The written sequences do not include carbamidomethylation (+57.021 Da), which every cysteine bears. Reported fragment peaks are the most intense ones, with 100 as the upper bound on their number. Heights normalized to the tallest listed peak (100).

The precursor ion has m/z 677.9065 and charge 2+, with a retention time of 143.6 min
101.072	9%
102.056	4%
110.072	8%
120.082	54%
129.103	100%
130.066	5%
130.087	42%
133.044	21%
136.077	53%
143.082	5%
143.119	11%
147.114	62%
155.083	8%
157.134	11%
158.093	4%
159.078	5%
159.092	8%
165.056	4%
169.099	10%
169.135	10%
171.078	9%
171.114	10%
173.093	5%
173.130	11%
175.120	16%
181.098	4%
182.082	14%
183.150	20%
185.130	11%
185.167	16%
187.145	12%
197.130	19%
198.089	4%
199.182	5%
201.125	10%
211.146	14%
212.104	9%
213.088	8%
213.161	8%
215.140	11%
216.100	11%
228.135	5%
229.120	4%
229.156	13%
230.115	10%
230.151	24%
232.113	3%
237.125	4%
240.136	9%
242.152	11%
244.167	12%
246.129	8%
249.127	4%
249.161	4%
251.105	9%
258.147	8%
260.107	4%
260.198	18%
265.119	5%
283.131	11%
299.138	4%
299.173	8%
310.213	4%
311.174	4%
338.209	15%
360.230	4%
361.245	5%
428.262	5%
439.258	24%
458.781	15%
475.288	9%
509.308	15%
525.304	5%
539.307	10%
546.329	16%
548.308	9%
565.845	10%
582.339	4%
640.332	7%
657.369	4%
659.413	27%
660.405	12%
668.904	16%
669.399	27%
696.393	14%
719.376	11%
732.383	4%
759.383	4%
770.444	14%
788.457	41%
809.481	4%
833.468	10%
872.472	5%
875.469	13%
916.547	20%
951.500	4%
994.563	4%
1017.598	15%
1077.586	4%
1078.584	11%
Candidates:
1) (-17.03)-QLLTKELANTIK - 99%
Calculated monoisotopic mass: 1353.7868 Da | Share of listed intensity explained: 44% | Bonds covered: 10 of 11 | Organism: Homo sapiens | Observed mass: 1353.798 Da
Assignments:
* 101.072 = immonium Q
* 102.056 = immonium E
* 129.103 = y1-H2O
* 130.087 = y1-NH3
* 147.114 = y1
* 197.130 = a2
* 260.198 = y2
* 299.173 = int(LAN)
* 310.213 = a3
* 338.209 = b3
* 361.245 = y3
* 439.258 = b4
* 458.781 = y8²⁺
* 475.288 = y4
* 509.308 = y9²⁺
* 539.307 = b10-H2O²⁺
* 546.329 = y5
* 548.308 = b10²⁺
* 565.845 = y10²⁺
* 659.413 = y6
* 668.904 = precursor-H2O²⁺
* 696.393 = b6
* 770.444 = y7-H2O
* 788.457 = y7
* 809.481 = b7
* 916.547 = y8
* 994.563 = b9
* 1017.598 = y9
* 1078.584 = b10-NH3

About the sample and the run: The sample under study is from Homo sapiens. The sample: method: Q Exactive, LC-MS/MS. Protease: trypsin. Precursor fragmentation: HCD.